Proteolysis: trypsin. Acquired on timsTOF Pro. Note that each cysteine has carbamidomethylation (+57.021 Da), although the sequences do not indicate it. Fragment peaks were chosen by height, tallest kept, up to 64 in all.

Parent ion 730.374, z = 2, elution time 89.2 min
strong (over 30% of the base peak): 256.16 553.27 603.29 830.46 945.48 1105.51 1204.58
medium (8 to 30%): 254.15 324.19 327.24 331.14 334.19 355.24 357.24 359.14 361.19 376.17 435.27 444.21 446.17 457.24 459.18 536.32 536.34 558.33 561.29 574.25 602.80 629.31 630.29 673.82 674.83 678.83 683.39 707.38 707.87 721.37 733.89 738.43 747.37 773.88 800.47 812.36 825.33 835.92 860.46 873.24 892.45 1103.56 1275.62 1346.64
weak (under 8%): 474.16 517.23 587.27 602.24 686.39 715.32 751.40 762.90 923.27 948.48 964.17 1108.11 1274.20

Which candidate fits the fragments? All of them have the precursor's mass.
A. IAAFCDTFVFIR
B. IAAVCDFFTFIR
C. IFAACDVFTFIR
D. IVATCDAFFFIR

B: IAAVCDFFTFIR. The counts of b and y ions that match are 7 for A, 15 for B, 5 for C and 3 for D.

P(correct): 99%
Matched peaks:
b3	256.16
internal AVC	331.14
b4	355.24
y3	435.27
internal AVCD	446.17
y4	536.32
y8++	553.27
y9++	602.80
y10-H2O++	629.31
b6	630.29
y11++	673.82
y5	683.39
p-H2O++	721.37
y6	830.46
y7	945.48
y8	1105.51
y9	1204.58
y10	1275.62
y11	1346.64